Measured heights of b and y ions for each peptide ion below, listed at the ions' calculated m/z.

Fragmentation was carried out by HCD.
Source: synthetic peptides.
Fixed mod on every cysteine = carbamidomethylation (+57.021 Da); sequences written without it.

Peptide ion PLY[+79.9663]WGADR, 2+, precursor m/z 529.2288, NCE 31
175.119=0.280 y1
211.144=0.320 b2
290.146=0.030 y2
361.183=0.050 y3
418.204=0.280 y4
454.174=0.350 b3
480.702=0.110 y7^2
604.284=0.510 y5
640.253=0.040 b4
697.275=0.030 b5
768.312=0.030 b6
847.313=1.000 y6
883.339=0.040 b7
960.398=0.580 y7

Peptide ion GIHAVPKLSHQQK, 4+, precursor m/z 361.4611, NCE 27
147.113=0.100 y1
171.113=0.090 b2
270.648=0.090 y4^2
275.171=0.040 y2
308.172=0.500 b3
314.164=0.140 y5^2
322.522=0.280 y8^3
347.538=0.020 b10^3
355.545=0.010 y9^3
370.706=0.260 y6^2
379.209=0.270 b4
390.224=0.020 b11^3
403.230=0.080 y3
424.911=1.000 y11^3
432.911=0.010 b12^3
434.754=0.170 y7^2
452.274=0.010 b9^2
478.277=0.190 b5
483.280=0.530 y8^2
520.804=0.030 b10^2
532.814=0.050 y9^2
540.289=0.120 y4
568.333=0.060 y10^2
575.330=0.010 b6
627.321=0.280 y5
740.405=0.190 y6
868.500=0.040 y7
965.553=0.030 y8

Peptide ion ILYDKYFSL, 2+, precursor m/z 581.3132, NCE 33
132.102=0.240 y1
219.134=0.330 y2
227.175=0.680 b2
366.202=0.030 y3
390.239=0.020 b3
468.229=0.020 y7^2
505.266=0.030 b4
529.266=0.050 y4
633.361=0.040 b5
657.361=0.240 y5
772.388=0.360 y6
796.424=0.110 b6
935.451=1.000 y7
943.492=0.070 b7
1030.524=0.070 b8
1048.535=0.300 y8